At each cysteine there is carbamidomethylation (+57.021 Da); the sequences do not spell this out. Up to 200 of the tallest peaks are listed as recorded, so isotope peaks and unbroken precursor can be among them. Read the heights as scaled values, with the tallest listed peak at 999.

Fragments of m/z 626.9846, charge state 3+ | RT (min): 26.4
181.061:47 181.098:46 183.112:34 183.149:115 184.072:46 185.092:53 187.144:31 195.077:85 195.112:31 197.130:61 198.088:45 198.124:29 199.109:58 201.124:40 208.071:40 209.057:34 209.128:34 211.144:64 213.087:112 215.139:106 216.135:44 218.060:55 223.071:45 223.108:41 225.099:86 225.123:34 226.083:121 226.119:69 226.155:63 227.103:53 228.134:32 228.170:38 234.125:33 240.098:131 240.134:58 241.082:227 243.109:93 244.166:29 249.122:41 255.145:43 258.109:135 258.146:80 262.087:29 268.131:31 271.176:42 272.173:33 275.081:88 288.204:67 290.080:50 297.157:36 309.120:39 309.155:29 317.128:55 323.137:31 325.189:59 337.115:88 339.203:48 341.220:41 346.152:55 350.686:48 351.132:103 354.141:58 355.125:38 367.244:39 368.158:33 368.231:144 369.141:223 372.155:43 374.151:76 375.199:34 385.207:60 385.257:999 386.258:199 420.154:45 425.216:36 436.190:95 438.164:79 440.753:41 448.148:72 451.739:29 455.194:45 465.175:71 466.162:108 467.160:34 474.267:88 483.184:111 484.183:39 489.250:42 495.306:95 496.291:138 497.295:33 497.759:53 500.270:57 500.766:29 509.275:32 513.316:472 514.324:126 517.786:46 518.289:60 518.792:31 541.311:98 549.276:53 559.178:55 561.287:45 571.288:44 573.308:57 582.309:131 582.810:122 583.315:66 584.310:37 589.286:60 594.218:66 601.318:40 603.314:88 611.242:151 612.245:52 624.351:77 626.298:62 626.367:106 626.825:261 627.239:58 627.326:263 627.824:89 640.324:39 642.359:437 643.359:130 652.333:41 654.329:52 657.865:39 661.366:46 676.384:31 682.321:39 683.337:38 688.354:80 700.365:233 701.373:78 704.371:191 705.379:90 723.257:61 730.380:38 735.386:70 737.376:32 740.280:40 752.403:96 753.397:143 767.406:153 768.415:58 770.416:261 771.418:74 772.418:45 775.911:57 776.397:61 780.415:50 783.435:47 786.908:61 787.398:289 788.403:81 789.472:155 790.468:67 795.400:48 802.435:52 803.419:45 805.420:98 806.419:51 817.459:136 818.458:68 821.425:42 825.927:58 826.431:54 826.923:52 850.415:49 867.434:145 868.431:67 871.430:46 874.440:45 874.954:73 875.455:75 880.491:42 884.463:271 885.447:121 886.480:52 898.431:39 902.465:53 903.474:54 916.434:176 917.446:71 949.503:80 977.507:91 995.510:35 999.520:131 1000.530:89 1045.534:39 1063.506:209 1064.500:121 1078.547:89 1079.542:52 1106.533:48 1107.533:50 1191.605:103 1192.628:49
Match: SKGCGVVKFESPEVAER (probable, 90%)
PTMs: only the fixed ones | Monoisotopic mass: 1877.9305 Da | Precursor error: +0.8 ppm | Bond coverage: 10 of 16 | From protein: Heterogeneous nuclear ribonucleoprotein M (HNRNPM, P52272) | Species: Homo sapiens | Precursor neutral mass: 1877.932 Da
What each peak is: b2-H2O = 198.124; b2-NH3 = 199.109; b2 = 216.135; b3-H2O = 255.145; y6 2+ = 350.686; y3 = 375.199; y4 = 474.267; a6 = 561.287; b6 = 589.286; y5 = 603.314; y6-NH3 = 683.337; b7 = 688.354; y6 = 700.365; y6 isotope = 701.373; y7 = 787.398; y7 isotope = 788.403; y14-NH3 2+ = 795.400; y8-H2O = 898.431; y8 = 916.434; y9 = 1063.506; y9 isotope = 1064.500; y10 = 1191.605

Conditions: Taxonomy: Homo sapiens. Experimental condition: material: cells (anti-HA immunoprecipitate); genotype: HA-iRhom2 wild type; treatment: KRAS G12V expression; medium: DMEM high glucose with 10% FBS; extract: anti-HA pull-down, on-bead tryptic digest. Protein digestion was performed with trypsin. Instrument = Q Exactive; fragmentation = HCD.